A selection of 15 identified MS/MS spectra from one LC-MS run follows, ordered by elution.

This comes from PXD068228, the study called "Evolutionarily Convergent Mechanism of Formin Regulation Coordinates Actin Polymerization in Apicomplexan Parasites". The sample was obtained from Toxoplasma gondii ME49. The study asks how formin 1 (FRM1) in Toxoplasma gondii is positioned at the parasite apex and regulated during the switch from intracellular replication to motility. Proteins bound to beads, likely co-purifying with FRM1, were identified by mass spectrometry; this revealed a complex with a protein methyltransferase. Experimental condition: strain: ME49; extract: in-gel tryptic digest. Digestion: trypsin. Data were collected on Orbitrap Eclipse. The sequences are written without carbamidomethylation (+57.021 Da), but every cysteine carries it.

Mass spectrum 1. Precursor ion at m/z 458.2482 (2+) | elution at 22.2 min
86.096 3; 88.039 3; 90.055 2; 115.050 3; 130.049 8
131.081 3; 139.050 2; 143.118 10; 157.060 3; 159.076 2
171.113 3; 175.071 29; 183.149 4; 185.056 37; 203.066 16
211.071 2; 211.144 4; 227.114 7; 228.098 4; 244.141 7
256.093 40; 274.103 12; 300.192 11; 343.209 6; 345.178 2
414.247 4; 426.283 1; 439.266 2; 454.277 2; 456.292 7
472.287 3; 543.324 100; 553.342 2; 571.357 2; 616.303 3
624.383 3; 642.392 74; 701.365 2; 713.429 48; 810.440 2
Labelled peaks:
- y1, 90.055
- y3, 300.192
- y4, 456.292
- y5, 543.324
- y6, 642.392
- y7, 713.429
- b2, 203.066
- b3, 274.103
- b6, 616.303
- y4-17, 439.266
- y6-18, 624.383
- b2-18, 185.056
- b3-18, 256.093
- a1, 88.039
- a2, 175.071
- internal-SA-28, 131.081
- internal-AV-28, 143.118
- internal-SA, 159.076
- internal-AV, 171.113
- internal-PL-28, 183.149
- internal-PL, 211.144
- internal-SR, 244.141
- internal-VSR, 343.209
- internal-SAVS, 345.178
- internal-AVSR, 414.247
- internal-SRPL, 454.277
- imm L/I, 86.096
Leading candidate: DSAVSRPLA
Confidence: high
Alternatives: n/a

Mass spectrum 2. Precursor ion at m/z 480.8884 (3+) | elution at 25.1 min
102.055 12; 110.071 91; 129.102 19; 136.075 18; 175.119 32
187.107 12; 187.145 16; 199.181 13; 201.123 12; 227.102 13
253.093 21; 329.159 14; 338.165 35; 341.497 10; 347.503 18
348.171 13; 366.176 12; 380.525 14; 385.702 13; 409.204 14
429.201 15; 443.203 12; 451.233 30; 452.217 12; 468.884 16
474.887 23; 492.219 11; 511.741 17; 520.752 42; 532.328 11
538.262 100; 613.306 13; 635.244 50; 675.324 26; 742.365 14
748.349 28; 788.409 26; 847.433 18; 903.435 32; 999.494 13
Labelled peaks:
- y1, 175.119
- y3, 451.233
- y4, 538.262
- y5, 675.324
- y5^2, 338.165
- y6, 788.409
- y7, 903.435
- y7^2, 452.217
- y8^2, 520.752
- y9^3, 380.525
- y5-18^2, 329.159
- y6-18^2, 385.702
- y8-18^2, 511.741
- b6-18, 635.244
- b8-18^2, 443.203
- a1, 102.055
- precursor-18^3, 474.887
- internal-HD, 253.093
- internal-HDL, 366.176
- imm H, 110.071
Leading candidate: EGDVHDLHSFER
Confidence: high
Alternatives: n/a

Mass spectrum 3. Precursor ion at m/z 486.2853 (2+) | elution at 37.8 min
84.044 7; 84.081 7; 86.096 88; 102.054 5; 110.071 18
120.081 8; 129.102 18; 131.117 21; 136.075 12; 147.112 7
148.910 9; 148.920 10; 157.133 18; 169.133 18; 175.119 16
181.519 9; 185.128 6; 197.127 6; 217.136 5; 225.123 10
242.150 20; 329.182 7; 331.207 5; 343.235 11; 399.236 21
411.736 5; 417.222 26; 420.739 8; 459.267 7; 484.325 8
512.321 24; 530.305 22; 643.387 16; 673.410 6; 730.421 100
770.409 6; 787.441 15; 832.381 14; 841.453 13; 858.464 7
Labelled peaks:
- y1, 175.119
- y4, 417.222
- y5, 530.305
- y6, 643.387
- y7, 730.421
- b2, 242.150
- b3, 329.182
- y8-17, 841.453
- y8-18^2, 420.739
- b2-17, 225.123
- imm Q-17, 84.044
- imm L/I, 86.096
Leading candidate: LQSLLGNAR
Confidence: high
Alternatives: n/a

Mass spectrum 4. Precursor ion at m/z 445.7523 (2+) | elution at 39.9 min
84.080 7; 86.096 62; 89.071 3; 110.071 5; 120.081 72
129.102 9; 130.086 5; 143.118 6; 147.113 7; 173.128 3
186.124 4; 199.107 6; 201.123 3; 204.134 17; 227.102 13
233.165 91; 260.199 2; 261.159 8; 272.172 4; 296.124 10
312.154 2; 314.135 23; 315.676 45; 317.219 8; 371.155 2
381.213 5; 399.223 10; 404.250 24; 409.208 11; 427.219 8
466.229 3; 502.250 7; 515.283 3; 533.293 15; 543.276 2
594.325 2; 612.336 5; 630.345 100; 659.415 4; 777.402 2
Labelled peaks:
- y1, 147.113
- y2, 204.134
- y3, 317.219
- y4, 404.250
- y5, 533.293
- y6, 630.345
- y6^2, 315.676
- b2, 261.159
- y1-18, 129.102
- y1-17, 130.086
- y2-18, 186.124
- y5-18, 515.283
- y6-18, 612.336
- a2, 233.165
- internal-SI-28, 173.128
- internal-PE-28, 199.107
- internal-SI, 201.123
- internal-PE, 227.102
- internal-PES-18, 296.124
- internal-PES, 314.135
- internal-IPES, 427.219
- imm K-17, 84.080
- imm L/I, 86.096
- imm F, 120.081
Leading candidate: FIPESIGK
Confidence: high
Alternatives: n/a

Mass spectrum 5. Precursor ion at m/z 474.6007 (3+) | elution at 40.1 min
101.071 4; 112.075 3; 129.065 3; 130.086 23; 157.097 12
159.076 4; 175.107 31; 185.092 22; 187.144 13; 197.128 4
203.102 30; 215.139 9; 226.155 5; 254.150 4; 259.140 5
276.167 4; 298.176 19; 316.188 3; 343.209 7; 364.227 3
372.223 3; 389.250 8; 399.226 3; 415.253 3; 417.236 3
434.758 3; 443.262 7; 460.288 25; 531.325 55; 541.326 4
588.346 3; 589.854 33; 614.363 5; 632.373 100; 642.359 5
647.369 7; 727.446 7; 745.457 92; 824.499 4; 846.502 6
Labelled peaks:
- y3, 343.209
- y6, 614.363
- y7, 727.446
- y7^2, 364.227
- y8, 824.499
- y10^2, 541.326
- y11^2, 589.854
- y12^2, 647.369
- b2, 129.065
- a2, 101.071
Leading candidate: GADPTRPISALPAR
Confidence: fairly high
Alternatives: n/a

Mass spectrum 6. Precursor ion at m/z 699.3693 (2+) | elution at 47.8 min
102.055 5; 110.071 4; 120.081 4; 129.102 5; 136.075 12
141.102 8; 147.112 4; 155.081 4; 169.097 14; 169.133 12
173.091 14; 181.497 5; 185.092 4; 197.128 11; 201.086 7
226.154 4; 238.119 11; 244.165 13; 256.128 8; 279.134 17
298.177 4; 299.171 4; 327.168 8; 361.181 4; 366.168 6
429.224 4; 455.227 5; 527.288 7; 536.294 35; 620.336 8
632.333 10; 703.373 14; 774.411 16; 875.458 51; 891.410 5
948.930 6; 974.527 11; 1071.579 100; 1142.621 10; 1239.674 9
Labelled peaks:
- y3, 361.181
- y6, 632.333
- y7, 703.373
- y8, 774.411
- y9, 875.458
- y10, 974.527
- y11, 1071.579
- y11^2, 536.294
- y12, 1142.621
- y13, 1239.674
- y13^2, 620.336
- b3, 256.128
- b4, 327.168
- y5-18, 527.288
- y9-18^2, 429.224
- b3-18, 238.119
- a4, 299.171
- internal-PA-28, 141.102
- internal-TA-18, 155.081
- internal-PA, 169.097
- internal-PV-28, 169.133
- internal-TA, 173.091
- internal-SP, 185.092
- internal-PV, 197.128
- internal-PVT, 298.177
- imm E, 102.055
Leading candidate: ASPAPVTAASALGER
Confidence: fairly high
Alternatives: n/a

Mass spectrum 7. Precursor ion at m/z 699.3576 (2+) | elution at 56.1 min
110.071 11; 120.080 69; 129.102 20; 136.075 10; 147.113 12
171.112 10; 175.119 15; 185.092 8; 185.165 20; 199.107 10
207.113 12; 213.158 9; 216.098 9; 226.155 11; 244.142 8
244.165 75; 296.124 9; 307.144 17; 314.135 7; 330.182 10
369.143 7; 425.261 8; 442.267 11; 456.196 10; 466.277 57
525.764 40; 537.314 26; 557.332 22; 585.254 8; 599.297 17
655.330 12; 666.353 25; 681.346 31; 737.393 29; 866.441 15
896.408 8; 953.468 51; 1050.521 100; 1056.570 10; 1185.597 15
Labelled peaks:
- y1, 175.119
- y4, 466.277
- y5, 537.314
- y6, 666.353
- y7, 737.393
- y8, 866.441
- y9, 953.468
- y10, 1050.521
- y10^2, 525.764
- y11^2, 599.297
- b3-18, 330.182
- internal-PS, 185.092
- internal-PSE-18, 296.124
- internal-PSE, 314.135
- internal-PSEAEA, 585.254
- imm F, 120.080
Leading candidate: LSFPSEAEAPPPR
Confidence: high
Alternatives: n/a

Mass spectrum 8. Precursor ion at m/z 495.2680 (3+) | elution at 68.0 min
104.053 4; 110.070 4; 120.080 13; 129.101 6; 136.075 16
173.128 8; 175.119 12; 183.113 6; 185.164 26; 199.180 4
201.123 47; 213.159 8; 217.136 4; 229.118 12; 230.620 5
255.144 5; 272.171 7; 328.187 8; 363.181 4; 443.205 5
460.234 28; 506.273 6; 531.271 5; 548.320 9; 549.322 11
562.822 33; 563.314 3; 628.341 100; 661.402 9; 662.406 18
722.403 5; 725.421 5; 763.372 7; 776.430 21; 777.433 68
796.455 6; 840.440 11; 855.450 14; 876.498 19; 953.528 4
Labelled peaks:
- y1, 175.119
- y3, 363.181
- y4, 460.234
- y4^2, 230.620
- y5, 531.271
- y8, 855.450
- y10^2, 562.822
- y11^2, 628.341
- b2, 229.118
- b7, 840.440
- b8, 953.528
- y4-17, 443.205
- a2, 201.123
- imm M, 104.053
Leading candidate: DLMIRPNIAPGMR
Confidence: high
Alternatives: n/a
Probably co-isolated: IVDLYIPR [z=2] - b2 213.159, y2 272.171, b3 328.187, y4 548.320, y5 661.402, y6 776.430

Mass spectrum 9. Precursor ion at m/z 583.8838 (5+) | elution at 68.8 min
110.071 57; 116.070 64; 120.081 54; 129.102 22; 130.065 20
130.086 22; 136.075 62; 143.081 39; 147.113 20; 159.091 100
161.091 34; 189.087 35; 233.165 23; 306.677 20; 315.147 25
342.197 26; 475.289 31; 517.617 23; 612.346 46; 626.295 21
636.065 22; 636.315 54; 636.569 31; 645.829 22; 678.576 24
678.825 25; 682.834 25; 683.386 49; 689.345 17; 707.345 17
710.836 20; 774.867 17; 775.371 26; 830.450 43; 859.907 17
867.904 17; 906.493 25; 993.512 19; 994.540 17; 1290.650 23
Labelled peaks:
- y1, 147.113
- y5, 475.289
- y6, 612.346
- y6^2, 306.677
- y7, 683.386
- y7^2, 342.197
- y8, 830.450
- y9, 993.512
- y12, 1290.650
- y12^2, 645.829
- y13^2, 689.345
- y20^3, 707.345
- b2, 189.087
- y1-18, 129.102
- y1-17, 130.086
- a2, 161.091
- internal-WGA, 315.147
- imm H, 110.071
- imm F, 120.081
- imm Y, 136.075
- imm W, 159.091
Leading candidate: STWGAVGHGGLYHSQSPEAYFAHASGLK
Confidence: fairly high
Alternatives: n/a

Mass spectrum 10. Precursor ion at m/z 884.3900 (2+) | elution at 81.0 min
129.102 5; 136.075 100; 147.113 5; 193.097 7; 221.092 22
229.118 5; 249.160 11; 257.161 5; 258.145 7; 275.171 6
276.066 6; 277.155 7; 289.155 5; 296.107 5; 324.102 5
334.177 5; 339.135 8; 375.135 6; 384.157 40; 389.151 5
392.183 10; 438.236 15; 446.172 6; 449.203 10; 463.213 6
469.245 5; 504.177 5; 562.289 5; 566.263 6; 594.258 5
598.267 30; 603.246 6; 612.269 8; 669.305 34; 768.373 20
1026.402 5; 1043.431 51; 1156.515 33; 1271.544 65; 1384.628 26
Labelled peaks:
- y1, 147.113
- y2, 275.171
- y3, 438.236
- y4, 598.267
- y5, 669.305
- y6, 768.373
- y8, 1043.431
- y9, 1156.515
- y10, 1271.544
- y11, 1384.628
- b2, 221.092
- b3, 384.157
- b5, 612.269
- y1-18, 129.102
- y2-18, 257.161
- y2-17, 258.145
- y8-17, 1026.402
- b5-18, 594.258
- a2, 193.097
- internal-LD, 229.118
- internal-YL-28, 249.160
- internal-CD, 276.066
- internal-YL, 277.155
- internal-CY-28, 296.107
- internal-CY, 324.102
- internal-GYL, 334.177
- internal-CDV, 375.135
- internal-DLC, 389.151
- internal-YLD, 392.183
- internal-CDVA, 446.172
- internal-GYLD, 449.203
- internal-DLCD, 504.177
- imm Y, 136.075
Leading candidate: YGYLDLCDVACYQK
Confidence: high
Alternatives: n/a

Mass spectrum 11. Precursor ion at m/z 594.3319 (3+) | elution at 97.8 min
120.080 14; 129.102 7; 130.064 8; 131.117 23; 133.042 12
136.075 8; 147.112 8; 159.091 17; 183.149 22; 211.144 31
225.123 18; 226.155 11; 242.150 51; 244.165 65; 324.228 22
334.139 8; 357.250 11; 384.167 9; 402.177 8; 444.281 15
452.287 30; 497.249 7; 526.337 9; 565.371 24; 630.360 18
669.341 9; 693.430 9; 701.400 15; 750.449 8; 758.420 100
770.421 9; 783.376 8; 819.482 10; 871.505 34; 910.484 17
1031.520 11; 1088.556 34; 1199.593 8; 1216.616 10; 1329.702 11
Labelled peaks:
- y1, 147.112
- y2, 244.165
- y3, 357.250
- y4, 444.281
- y5, 630.360
- y6, 701.400
- y7, 758.420
- y8, 871.505
- y10, 1088.556
- y11, 1216.616
- y12, 1329.702
- y14^2, 770.421
- b2, 242.150
- b4, 452.287
- b5, 565.371
- b6, 693.430
- b7, 750.449
- b8, 910.484
- y1-18, 129.102
- y2-18, 226.155
- y11-17, 1199.593
- b2-17, 225.123
- internal-PL-28, 183.149
- internal-PL, 211.144
- internal-PLL, 324.228
- internal-GAWS, 402.177
- internal-PLLQGC, 669.341
- imm C(cam), 133.042
- imm W, 159.091
Leading candidate: LQPLLQGCLGAWSLPK
Confidence: high
Alternatives: n/a

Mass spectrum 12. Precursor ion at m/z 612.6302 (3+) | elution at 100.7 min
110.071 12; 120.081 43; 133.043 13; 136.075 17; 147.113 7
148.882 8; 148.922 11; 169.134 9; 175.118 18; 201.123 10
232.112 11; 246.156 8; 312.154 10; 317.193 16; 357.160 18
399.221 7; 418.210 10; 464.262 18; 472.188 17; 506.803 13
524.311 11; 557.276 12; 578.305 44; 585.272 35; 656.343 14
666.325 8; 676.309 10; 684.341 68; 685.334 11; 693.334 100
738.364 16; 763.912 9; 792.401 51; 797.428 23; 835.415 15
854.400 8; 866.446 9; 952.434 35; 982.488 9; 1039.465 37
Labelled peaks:
- y1, 175.118
- y2, 246.156
- y3, 317.193
- y4, 464.262
- y5, 578.305
- y6, 693.334
- y7, 792.401
- y8, 952.434
- y9, 1039.465
- b3, 357.160
- b4, 472.188
- b5, 585.272
- b6, 684.341
- b7, 797.428
- y6-17, 676.309
- b6-18, 666.325
- b8-18, 866.446
- a1, 133.043
- a5, 557.276
- a6, 656.343
- internal-LS, 201.123
- internal-PVD, 312.154
- internal-PVDLV, 524.311
- imm F, 120.081
Leading candidate: CPVDLVLSCVDNFAAR
Confidence: high
Alternatives: n/a
Probably co-isolated: HAGWSPAFFPPFFGDR [z=3] - y6 738.364, y7 835.415, b8 854.400, y8 982.488

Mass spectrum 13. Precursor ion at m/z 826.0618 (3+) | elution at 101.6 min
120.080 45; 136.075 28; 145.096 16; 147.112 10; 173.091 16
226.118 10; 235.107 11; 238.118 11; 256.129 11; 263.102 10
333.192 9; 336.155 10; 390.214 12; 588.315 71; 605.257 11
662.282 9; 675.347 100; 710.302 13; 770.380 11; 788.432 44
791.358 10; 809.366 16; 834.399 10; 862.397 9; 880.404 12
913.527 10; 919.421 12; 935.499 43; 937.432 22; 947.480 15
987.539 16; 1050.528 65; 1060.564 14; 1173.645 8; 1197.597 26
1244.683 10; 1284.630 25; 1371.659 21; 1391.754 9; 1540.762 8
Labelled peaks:
- y1, 147.112
- y2, 333.192
- y3, 390.214
- y5, 588.315
- y6, 675.347
- y7, 788.432
- y8, 935.499
- y9, 1050.528
- y10, 1197.597
- y11, 1284.630
- y12, 1371.659
- y14^2, 770.380
- y16^2, 834.399
- b2, 173.091
- b3, 336.155
- b7, 710.302
- b8, 809.366
- b9, 880.404
- b10, 937.432
- b8-18, 791.358
- b9-18, 862.397
- b10-18, 919.421
- a2, 145.096
- internal-AGP, 226.118
- internal-AY, 235.107
- internal-PAS-18, 238.118
- internal-PAS, 256.129
- internal-FD, 263.102
- internal-PASSFD, 605.257
- imm F, 120.080
- imm Y, 136.075
Leading candidate: TAYSTGEVAGPASSFDFLSPTGWK
Confidence: high
Alternatives: n/a

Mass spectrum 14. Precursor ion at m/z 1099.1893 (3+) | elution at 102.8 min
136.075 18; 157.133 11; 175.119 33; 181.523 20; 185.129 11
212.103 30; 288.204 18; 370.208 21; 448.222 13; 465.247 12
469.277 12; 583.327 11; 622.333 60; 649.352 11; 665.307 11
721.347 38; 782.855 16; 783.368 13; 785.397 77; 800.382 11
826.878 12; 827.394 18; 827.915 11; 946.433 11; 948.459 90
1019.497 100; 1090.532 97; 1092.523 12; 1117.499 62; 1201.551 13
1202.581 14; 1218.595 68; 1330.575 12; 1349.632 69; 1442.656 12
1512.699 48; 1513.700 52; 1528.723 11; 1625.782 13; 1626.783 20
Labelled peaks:
- y1, 175.119
- y2, 288.204
- y5, 622.333
- y6, 785.397
- y7, 948.459
- y8, 1019.497
- y9, 1090.532
- y10, 1218.595
- y11, 1349.632
- y12, 1512.699
- y13, 1625.782
- b2, 185.129
- b4, 370.208
- b5, 469.277
- b6, 583.327
- b9, 946.433
- b11, 1117.499
- a2, 157.133
- internal-NP, 212.103
- internal-GNYI, 448.222
- imm Y, 136.075
- y12 iso1, 1513.700
- y13 iso1, 1626.783
Leading candidate: LAGQVNSEM[Oxidation]GNPNLGTALYMQAAYYGNYIR
Confidence: high
Alternatives: n/a

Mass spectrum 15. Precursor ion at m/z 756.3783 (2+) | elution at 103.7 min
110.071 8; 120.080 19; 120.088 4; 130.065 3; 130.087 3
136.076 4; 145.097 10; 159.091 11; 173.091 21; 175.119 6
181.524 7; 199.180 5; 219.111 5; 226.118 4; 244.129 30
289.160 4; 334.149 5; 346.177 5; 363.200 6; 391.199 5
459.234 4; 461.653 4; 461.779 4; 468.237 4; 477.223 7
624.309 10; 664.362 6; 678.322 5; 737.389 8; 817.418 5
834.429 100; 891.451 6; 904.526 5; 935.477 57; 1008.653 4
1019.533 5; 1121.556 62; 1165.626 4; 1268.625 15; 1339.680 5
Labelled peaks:
- y1, 175.119
- y3, 289.160
- y5, 477.223
- y8, 834.429
- y9, 935.477
- y9^2, 468.237
- y10, 1121.556
- y11, 1268.625
- b2, 173.091
- b3, 244.129
- b4, 391.199
- b6, 678.322
- y9-18^2, 459.234
- b3-18, 226.118
- a2, 145.097
- a4, 363.200
- internal-AF, 219.111
- imm F, 120.080
- imm W, 159.091
Leading candidate: TAAFWTPLFGMGGR
Confidence: high
Alternatives: n/a